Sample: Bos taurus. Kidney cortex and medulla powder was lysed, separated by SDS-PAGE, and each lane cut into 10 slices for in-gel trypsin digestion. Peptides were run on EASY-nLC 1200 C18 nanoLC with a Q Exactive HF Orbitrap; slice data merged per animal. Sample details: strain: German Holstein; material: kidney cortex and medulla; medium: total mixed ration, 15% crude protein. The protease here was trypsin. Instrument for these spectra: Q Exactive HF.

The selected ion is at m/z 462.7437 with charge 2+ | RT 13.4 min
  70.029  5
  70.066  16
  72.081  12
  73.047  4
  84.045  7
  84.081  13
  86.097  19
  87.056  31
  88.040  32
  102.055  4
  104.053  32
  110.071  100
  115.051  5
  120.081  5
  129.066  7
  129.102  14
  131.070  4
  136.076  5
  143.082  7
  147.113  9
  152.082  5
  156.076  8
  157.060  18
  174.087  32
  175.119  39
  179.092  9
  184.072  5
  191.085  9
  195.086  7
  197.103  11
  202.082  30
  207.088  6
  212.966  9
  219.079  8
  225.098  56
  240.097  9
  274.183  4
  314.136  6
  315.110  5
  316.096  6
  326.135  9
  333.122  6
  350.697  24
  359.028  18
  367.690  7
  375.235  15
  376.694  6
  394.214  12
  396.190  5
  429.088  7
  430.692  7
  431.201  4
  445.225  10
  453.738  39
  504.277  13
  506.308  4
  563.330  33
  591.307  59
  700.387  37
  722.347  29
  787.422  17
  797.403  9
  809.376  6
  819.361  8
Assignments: 86.097 (imm(L/I)) | 110.071 (imm(H)) | 120.081 (imm(F)) | 175.119 (y1) | 195.086 (HG internal) | 197.103 (a2) | 207.088 (b2-H2O) | 225.098 (b2) | 350.697 (y6^2+) | 394.214 (y7^2+) | 453.738 (prec-H2O^2+) | 506.308 (y4) | 563.330 (y5) | 700.387 (y6) | 787.422 (y7)
Possible sequences:
1) HSHGFALR - 98%
Modifications: none
Chemical formula: C41H61N15O10
Precursor error: +0.3 ppm
Matched intensity: 41%
Bonds covered: 5 of 7
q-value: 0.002
Observed mass: 923.473 Da
Stretches of unproven order: F5-L7